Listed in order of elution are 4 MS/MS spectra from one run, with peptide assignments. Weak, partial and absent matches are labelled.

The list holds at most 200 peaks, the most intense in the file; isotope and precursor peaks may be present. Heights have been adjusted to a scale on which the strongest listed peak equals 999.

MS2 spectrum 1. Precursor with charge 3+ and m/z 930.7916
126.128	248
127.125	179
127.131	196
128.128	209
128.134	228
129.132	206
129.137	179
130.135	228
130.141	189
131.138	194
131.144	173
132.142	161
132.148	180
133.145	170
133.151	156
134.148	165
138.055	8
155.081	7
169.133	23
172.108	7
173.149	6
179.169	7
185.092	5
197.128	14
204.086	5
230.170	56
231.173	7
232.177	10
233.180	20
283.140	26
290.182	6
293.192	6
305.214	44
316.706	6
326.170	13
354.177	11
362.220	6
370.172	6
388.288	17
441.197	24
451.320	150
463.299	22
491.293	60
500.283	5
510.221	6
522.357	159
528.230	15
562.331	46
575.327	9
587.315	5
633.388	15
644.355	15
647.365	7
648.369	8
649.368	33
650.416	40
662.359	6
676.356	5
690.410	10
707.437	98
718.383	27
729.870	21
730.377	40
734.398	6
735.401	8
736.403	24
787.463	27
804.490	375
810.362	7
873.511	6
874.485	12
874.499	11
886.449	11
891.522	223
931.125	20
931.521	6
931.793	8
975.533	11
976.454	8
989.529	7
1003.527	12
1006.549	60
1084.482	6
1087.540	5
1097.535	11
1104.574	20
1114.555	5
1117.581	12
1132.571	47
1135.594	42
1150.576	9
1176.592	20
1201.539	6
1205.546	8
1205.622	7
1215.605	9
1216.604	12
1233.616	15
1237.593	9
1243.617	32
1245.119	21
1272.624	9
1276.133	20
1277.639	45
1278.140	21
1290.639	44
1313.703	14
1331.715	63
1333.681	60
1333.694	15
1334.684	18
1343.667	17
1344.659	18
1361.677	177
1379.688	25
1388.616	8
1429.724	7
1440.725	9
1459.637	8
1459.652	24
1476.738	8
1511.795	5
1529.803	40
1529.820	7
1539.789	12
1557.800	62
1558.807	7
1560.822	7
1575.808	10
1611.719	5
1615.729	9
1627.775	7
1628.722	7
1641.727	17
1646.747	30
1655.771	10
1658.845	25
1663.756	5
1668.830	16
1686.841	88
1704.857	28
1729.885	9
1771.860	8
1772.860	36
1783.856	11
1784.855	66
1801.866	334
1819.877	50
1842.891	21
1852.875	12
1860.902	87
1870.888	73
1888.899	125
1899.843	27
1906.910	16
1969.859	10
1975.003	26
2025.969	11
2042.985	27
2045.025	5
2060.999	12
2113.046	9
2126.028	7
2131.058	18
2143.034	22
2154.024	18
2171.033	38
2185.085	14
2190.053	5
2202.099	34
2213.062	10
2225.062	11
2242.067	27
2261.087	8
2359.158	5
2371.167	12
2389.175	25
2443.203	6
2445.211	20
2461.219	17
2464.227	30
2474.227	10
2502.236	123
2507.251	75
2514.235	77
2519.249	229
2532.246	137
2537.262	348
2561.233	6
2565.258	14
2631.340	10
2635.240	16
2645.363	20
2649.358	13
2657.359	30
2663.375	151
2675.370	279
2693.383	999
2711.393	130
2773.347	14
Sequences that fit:
- [TMTpro]-WASS[Phospho]REETGAPVEDSPGQAK[TMTpro], 0.75
- [TMTpro]-WASSREET[Phospho]GAPVEDSPGQAK[TMTpro], 0.10
- [TMTpro]-WAS[Phospho]SREETGAPVEDSPGQAK[TMTpro], 0.05
The site of the modification is ambiguous.
Protein: Secretogranin-1 (Chgb, O35314)
Protein positions: 97-116
Species: Rattus norvegicus
Identified fragments (best match): tag reporter = 126.128, tag reporter = 127.125, tag reporter = 127.131, tag reporter = 128.128, tag reporter = 128.134, tag reporter = 129.132, tag reporter = 129.137, tag reporter = 130.135, tag reporter = 130.141, tag reporter = 131.138, tag reporter = 131.144, tag reporter = 132.142, tag reporter = 132.148, tag reporter = 133.145, tag reporter = 133.151, tag reporter = 134.148, int(PG) = 155.081, int(PV-CO) = 169.133, int(SP) = 185.092, int(PV) = 197.128, int(PGQ) = 283.140, intact tag = 305.214, int(PVE) = 326.170, int(PGQA) = 354.177, int(SPGQ) = 370.172, int(PVED) = 441.197, y1 = 451.320, a1 = 463.299, b1 = 491.293, y2 = 522.357, int(PVEDS) = 528.230, b2 = 562.331, y3-NH3 = 633.388, b3 = 649.368, y3 = 650.416, y4-NH3 = 690.410, y4 = 707.437, b4-H3PO4 = 718.383, b11-H3PO4(2+) = 729.870, y5-NH3 = 787.463, y5 = 804.490, y6-H2O = 873.511, b5-H3PO4 = 874.485, y6-NH3 = 874.499, y6 = 891.522, y7-NH3 = 989.529, b6-H3PO4 = 1003.527, y7 = 1006.549, b6-NH3 = 1084.482, y8-H2O = 1117.581, b7-H3PO4 = 1132.571, y8 = 1135.594, b8-H3PO4 = 1233.616, b9-H3PO4 = 1290.639, y10-H2O = 1313.703, y10 = 1331.715, b10-H3PO4 = 1361.677, b9 = 1388.616, b10 = 1459.652, b12-H3PO4 = 1557.800, b12-H3PO4 iso1 = 1558.807, y13 = 1560.822, a12 = 1627.775, b12 = 1655.771, b13-H3PO4 = 1686.841, b14-H3PO4 = 1801.866, b15-H3PO4 = 1888.899, b14 = 1899.843, b15-NH3 = 1969.859, y16 = 1975.003, b17-H3PO4 = 2042.985, y18-H3PO4 = 2131.058, b18-H3PO4 = 2171.033, y19-H3PO4 = 2202.099, b19-H3PO4 = 2242.067

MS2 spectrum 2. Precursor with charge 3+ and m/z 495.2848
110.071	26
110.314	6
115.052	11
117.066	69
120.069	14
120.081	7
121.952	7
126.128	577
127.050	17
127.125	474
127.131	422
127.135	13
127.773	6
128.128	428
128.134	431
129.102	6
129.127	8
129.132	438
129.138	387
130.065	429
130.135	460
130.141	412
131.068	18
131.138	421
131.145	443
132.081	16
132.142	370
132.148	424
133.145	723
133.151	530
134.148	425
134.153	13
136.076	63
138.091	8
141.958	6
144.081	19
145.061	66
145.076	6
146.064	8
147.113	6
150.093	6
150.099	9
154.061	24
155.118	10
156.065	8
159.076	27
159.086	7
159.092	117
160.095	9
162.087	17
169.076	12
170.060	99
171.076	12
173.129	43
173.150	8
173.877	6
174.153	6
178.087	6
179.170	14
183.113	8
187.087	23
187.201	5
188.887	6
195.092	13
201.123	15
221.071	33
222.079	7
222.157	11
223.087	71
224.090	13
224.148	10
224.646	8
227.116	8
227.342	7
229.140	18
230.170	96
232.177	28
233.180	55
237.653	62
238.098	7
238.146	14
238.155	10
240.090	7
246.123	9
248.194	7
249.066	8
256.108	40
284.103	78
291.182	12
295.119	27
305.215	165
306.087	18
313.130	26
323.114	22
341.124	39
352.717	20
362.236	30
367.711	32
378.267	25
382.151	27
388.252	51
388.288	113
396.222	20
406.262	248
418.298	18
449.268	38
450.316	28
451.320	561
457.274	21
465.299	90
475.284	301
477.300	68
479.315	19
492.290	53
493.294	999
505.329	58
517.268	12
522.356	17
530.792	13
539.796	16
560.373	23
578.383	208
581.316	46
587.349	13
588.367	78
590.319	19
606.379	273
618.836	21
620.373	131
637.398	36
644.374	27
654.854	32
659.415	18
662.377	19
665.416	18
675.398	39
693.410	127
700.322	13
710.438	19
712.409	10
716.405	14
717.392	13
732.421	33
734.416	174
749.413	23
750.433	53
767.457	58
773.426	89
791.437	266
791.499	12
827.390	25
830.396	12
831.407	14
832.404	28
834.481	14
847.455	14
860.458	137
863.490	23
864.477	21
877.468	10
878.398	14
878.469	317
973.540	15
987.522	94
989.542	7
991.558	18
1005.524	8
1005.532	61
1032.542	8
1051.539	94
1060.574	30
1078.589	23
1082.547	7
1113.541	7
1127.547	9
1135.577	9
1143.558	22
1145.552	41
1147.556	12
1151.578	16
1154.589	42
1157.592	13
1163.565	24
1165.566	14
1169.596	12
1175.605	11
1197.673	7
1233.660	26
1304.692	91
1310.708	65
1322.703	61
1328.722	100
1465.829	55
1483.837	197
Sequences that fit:
- [TMTpro]-TSISGN[Ammonia-loss]WK[TMTpro], 0.45
Identified fragments: int(SG-CO) = 117.066, tag reporter = 126.128, int(SG-H2O) = 127.050, tag reporter = 127.125, tag reporter = 127.131, tag reporter = 127.135, tag reporter = 128.128, tag reporter = 128.134, tag reporter = 129.127, tag reporter = 129.132, tag reporter = 129.138, tag reporter = 130.135, tag reporter = 130.141, tag reporter = 131.138, tag reporter = 131.145, tag reporter = 132.142, tag reporter = 132.148, tag reporter = 133.145, tag reporter = 133.151, tag reporter = 134.148, tag reporter = 134.153, int(SG) = 145.061, int(SG) iso1 = 146.064, imm W = 159.092, imm W iso1 = 160.095, int(SI-CO) = 173.129, int(SI-H2O) = 183.113, int(SI) = 201.123, int(N[Ammonia-loss]W-CO) = 256.108, int(N[Ammonia-loss]W) = 284.103, intact tag = 305.215, int(GN[Ammonia-loss]W) = 341.124, y3(2+) = 367.711, a1 = 378.267, y4(2+) = 396.222, b1 = 406.262, y1 = 451.320, a2 = 465.299, b2-H2O = 475.284, b2 = 493.294, y7-H2O(2+) = 530.792, y7(2+) = 539.796, a3 = 578.383, b3-H2O = 588.367, b3 = 606.379, y2-NH3 = 620.373, y2 = 637.398, a4 = 665.416, b4-H2O = 675.398, b4 = 693.410, y3-H2O = 716.405, y3-NH3 = 717.392, b5-H2O = 732.421, y3 = 734.416, b5 = 750.433, y4-H2O = 773.426, y4 = 791.437, b6 = 847.455, y5-H2O = 860.458, y5 = 878.469, y6-H2O = 973.540, y6 = 991.558, y7-H2O = 1060.574, y7 = 1078.589, prec = 1483.837

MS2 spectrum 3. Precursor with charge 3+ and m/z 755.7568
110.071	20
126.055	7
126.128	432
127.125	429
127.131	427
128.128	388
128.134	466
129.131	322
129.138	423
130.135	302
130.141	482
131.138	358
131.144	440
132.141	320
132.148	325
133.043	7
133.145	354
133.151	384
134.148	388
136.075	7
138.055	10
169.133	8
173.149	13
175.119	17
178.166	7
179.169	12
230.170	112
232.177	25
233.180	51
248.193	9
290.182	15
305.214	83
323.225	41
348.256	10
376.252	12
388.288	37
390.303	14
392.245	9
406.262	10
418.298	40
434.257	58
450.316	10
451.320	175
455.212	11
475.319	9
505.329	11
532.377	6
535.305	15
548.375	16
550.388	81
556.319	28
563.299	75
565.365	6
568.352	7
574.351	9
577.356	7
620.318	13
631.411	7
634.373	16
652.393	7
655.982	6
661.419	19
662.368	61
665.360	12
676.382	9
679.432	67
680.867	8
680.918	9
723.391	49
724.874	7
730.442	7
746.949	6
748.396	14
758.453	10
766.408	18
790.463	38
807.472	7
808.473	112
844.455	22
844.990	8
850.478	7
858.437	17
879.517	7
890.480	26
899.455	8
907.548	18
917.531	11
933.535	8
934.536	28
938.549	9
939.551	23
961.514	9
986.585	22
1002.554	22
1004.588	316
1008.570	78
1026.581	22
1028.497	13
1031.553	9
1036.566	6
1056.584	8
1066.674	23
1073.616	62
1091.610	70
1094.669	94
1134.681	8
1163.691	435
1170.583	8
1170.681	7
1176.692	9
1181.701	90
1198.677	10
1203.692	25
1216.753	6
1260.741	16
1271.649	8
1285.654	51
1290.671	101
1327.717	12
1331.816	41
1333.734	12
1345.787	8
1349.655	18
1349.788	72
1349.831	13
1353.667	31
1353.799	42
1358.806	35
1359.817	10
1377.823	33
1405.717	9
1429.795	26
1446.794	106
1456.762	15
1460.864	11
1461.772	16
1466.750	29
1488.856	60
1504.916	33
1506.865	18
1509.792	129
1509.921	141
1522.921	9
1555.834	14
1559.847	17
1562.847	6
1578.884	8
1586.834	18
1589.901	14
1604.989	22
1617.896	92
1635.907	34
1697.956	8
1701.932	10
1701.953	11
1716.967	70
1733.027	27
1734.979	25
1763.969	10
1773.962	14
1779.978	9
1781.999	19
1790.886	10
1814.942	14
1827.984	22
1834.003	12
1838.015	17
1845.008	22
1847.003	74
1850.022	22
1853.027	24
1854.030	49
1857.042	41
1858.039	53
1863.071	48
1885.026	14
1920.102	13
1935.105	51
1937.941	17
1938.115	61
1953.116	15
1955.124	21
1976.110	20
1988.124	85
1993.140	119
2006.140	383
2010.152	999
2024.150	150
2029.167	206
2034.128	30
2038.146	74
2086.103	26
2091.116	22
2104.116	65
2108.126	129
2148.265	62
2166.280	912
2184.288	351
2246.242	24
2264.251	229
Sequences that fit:
- [TMTpro]-EEVK[TMTpro]S[Phospho]PVEEVK[TMTpro], 0.98
Chemical formula: C79[13C]21H169N16[15N]6O33P
Cleavages seen: 10 of 10
Protein: Neurofilament heavy polypeptide (Nefh, P16884)
Protein positions: 876-886
Species: Rattus norvegicus
Order not shown by the fragments: none
Identified fragments: tag reporter = 126.128, tag reporter = 127.125, tag reporter = 127.131, tag reporter = 128.128, tag reporter = 128.134, tag reporter = 129.131, tag reporter = 129.138, tag reporter = 130.135, tag reporter = 130.141, tag reporter = 131.138, tag reporter = 131.144, tag reporter = 132.141, tag reporter = 132.148, tag reporter = 133.145, tag reporter = 133.151, tag reporter = 134.148, intact tag = 305.214, a1 = 406.262, b1 = 434.257, y1 = 451.320, int(PVEE) = 455.212, y2-H2O = 532.377, a2 = 535.305, y2 = 550.388, b2 = 563.299, a3 = 634.373, y3-H2O = 661.419, b3 = 662.368, y3 = 679.432, y4-H2O = 790.463, y4 = 808.473, b9(2+) = 858.437, b10-NH3(2+) = 899.455, y5 = 907.548, y6-H2O = 986.585, y6 = 1004.588, a4 = 1066.674, y7-H3PO4 = 1073.616, b4 = 1094.669, b5-H3PO4 = 1163.691, b6-H3PO4 = 1260.741, b8-H3PO4 = 1488.856, b8 = 1586.834, y9-H3PO4 = 1604.989, b9-H3PO4 = 1617.896, b10-H3PO4 = 1716.967, b10 = 1814.942

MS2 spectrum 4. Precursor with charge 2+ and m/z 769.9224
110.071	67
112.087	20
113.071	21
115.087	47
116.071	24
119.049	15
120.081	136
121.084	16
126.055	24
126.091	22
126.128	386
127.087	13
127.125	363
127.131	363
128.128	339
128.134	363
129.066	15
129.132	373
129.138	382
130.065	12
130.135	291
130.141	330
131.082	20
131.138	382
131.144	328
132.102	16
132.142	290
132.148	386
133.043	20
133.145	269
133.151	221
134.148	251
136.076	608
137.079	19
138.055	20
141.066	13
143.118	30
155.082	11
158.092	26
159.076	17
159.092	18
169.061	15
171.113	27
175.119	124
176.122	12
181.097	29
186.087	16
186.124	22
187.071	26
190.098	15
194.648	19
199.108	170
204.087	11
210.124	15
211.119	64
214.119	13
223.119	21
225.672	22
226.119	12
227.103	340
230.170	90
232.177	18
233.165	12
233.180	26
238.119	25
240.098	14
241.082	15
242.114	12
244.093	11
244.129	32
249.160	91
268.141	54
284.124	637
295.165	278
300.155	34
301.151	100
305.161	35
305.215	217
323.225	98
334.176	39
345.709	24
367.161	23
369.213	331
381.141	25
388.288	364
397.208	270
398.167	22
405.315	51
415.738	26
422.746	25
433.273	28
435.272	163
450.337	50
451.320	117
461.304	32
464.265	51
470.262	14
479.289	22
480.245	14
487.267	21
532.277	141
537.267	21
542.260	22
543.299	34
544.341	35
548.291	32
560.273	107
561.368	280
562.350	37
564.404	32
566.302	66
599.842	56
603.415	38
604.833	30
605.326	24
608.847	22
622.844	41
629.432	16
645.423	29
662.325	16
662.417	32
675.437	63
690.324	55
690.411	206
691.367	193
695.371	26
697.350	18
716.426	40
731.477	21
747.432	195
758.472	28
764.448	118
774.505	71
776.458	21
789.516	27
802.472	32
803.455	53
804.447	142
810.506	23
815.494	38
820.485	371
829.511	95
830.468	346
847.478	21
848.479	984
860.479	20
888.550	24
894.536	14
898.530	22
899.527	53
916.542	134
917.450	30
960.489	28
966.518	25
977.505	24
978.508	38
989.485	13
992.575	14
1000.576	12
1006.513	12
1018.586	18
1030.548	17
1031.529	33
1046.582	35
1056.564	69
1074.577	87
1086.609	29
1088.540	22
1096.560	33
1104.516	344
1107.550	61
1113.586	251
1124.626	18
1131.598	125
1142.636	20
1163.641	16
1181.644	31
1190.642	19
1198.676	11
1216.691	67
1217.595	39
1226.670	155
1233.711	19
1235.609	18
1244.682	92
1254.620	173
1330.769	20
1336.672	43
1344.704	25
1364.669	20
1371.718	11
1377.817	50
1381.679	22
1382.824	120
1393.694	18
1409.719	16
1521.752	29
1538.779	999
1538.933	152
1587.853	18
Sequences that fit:
- K[TMTpro]QEGTPEGLYL, 0.80
Identified fragments: tag reporter = 126.128, tag reporter = 127.125, tag reporter = 127.131, tag reporter = 128.128, tag reporter = 128.134, tag reporter = 129.132, tag reporter = 129.138, tag reporter = 130.135, tag reporter = 130.141, tag reporter = 131.138, tag reporter = 131.144, tag reporter = 132.142, tag reporter = 132.148, tag reporter = 133.145, tag reporter = 133.151, tag reporter = 134.148, imm Y = 136.076, imm Y iso1 = 137.079, int(PEG) = 284.124, y2 = 295.165, int(EGL) = 300.155, intact tag = 305.215, int(GLY) = 334.176, int(PEGL) = 397.208, a1 = 405.315, b5-H2O(2+) = 415.738, b6-H2O(2+) = 464.265, b2-NH3 = 544.341, int(PEGLY) = 560.273, b2 = 561.368, b8(2+) = 566.302, b9(2+) = 622.844, a3 = 662.417, b3 = 690.411, y6 = 691.367, b10-H2O(2+) = 695.371, b4 = 747.432, a5 = 820.485, b5-H2O = 830.468, b5 = 848.479, a7 = 1046.582, b7-H2O = 1056.564, b7 = 1074.577, b8-H2O = 1113.586, b8 = 1131.598, a9 = 1216.691, b9-H2O = 1226.670, b9 = 1244.682

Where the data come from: This sample is of Rattus norvegicus origin. Sample details: material: hippocampus; time: young adult (8 weeks old at start); tmt mix: ethanol gavage and water gavage rats; fraction: 13. Proteins were proteolysed with trypsin. Recorded on Q Exactive HF.